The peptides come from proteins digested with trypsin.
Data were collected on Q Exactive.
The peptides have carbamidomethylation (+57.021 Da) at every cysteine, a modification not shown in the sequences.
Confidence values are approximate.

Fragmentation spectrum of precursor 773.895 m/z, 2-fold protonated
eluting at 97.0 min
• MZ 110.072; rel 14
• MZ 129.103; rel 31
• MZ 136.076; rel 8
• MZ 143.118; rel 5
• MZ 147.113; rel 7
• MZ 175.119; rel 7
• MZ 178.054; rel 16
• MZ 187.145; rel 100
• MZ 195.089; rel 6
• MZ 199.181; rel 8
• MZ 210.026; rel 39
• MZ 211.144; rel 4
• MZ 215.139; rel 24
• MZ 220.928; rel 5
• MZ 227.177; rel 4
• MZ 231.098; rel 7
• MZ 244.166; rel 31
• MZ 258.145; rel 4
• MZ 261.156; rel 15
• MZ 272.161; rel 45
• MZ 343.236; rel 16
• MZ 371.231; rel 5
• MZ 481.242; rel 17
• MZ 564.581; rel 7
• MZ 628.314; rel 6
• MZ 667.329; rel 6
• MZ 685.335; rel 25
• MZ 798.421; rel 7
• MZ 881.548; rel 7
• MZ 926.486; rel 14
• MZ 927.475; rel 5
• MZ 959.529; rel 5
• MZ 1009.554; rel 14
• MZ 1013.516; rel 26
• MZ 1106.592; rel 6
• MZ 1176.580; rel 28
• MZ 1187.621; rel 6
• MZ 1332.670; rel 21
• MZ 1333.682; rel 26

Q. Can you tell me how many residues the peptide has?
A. Peptide length = 15 residues.

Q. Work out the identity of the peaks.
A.
ion	m/z
y1-H2O	129.103
imm Y	136.076
y1	147.113
a2	187.145
b2	215.139
a3	244.166
y2	261.156
b3	272.161
a4	343.236
b4	371.231
y4	481.242
y5	628.314
y6	685.335
y7	798.421
y9	926.486
y10	1013.516
y11	1176.580
y13	1332.670
y13 isotope	1333.682

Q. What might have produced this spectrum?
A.
* TIGVYSGALGFGYNK: 99%